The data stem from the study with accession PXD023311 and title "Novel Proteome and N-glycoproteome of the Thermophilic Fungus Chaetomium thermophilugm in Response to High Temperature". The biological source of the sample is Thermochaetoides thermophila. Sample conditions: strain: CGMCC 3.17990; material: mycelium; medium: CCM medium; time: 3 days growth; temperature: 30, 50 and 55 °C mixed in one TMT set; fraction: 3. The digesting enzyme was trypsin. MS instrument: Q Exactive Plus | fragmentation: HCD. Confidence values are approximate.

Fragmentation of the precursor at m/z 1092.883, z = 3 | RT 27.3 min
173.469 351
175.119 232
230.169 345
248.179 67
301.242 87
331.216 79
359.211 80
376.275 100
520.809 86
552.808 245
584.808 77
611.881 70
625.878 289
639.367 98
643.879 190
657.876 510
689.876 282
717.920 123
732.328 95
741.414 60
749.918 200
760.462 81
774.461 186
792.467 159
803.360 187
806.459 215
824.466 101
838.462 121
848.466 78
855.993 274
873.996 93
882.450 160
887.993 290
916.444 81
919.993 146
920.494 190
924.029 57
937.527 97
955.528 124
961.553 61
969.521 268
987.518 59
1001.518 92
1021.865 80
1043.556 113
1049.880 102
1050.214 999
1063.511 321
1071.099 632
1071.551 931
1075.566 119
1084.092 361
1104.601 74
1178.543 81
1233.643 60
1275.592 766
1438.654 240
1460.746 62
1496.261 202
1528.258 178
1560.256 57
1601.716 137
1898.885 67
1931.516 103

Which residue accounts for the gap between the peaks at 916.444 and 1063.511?
The match is phenylalanine (F): gap 147.067, residue mass 147.068.

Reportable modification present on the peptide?
Yes, as follows: a TMT 6/10/11-plex tag on the N-terminus, oxidation on M2, oxidation on M5 and a TMT 6/10/11-plex tag on K6.

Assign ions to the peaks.
175.119 y1 +R
732.328 y6
803.360 y7 +A
916.444 y8 +I
1063.511 y9 +F
1178.543 y10 +D
1275.592 y11 +P
1438.654 y12 +Y
1601.716 y13 +Y
1898.885 y16 +PSI
1233.643 y19^2+ +K[TMT6plex]PL
359.211 b1 +[TMT6plex]-E
584.808 b6^2+
689.876 b8^2+ +PL
838.462 b11^2+ +PSI
919.993 b12^2+ +Y
1001.518 b13^2+ +Y
331.216 a1
1071.551 prec-CH4SO^3+
230.169 tag ion
920.494 b12^2+ iso1

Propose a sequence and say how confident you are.
[TMT6plex]-EM[Oxidation]ASM[Oxidation]K[TMT6plex]PLPSIYYPDFIAANQEDR
Probability: 99%
Competing matches: -